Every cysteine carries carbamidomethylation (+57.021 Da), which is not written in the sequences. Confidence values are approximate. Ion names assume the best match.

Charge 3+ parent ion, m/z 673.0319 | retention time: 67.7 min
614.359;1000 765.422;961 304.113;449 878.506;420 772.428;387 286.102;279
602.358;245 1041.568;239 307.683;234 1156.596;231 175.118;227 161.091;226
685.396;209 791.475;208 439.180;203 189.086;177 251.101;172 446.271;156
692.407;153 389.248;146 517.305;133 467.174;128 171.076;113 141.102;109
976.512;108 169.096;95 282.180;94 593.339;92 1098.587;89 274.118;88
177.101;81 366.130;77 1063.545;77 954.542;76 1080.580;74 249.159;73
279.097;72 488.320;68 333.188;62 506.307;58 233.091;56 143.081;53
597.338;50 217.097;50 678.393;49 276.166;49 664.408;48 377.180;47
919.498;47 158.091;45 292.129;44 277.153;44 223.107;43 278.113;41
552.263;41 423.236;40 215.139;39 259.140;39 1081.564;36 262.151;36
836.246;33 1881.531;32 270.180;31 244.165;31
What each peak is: 175.118 (y1), 262.151 (y2), 333.188 (y3), 446.271 (y4), 517.305 (y5), 614.359 (y6), 307.683 (y6^2), 685.396 (y7), 772.428 (y8), 919.498 (y9), 976.512 (y10), 1063.545 (y11), 270.180 (b3), 506.307 (b5), 593.339 (b6), 692.407 (b7), 791.475 (b8), 954.542 (b9), 1041.568 (b10), 1098.587 (b11), 158.091 (y1-NH3), 597.338 (y6-NH3), 1080.580 (b11-H2O), 664.408 (a7), 141.102 (int AP-CO), 169.096 (int AP), 223.107 (int YS-CO), 233.091 (int YS-H2O), 251.101 (int YS), 274.118 (int SGF-H2O), 282.180 (int PAL), 292.129 (int SGF), 423.236 (int VVHS)
Sequences that fit: {"IGVVHSVVYSGFSAPALASR": "secure"}
PTMs: none
Chemical formula: C92H145N25O26
Mass error: -2.7 ppm
Precursor neutral mass: 2016.074 Da
Order not fixed by the main ion series: I1-V3, V4-H5
Likely co-fragmented peptide: TSDYIYNVLTR (2+), giving 189.086 (b2), 276.166 (y2), 304.113 (b3), 389.248 (y3), 467.174 (b4), 488.320 (y4), 602.358 (y5), 765.422 (y6), 878.506 (y7), 1156.596 (y9)

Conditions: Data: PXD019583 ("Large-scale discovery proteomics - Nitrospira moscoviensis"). Organism of origin: Nitrospira moscoviensis. The sample: run type: fraction series; strain: M-1; genome: NZ_CP011801.1; material: cells; medium: NOB mineral salts medium with nitrite; setting: membrane bioreactor, steady state; extract: soluble protein fraction, high pH reversed-phase fractionated; fraction: high pH fraction 8. Proteins were digested with trypsin. Data were collected on Q Exactive.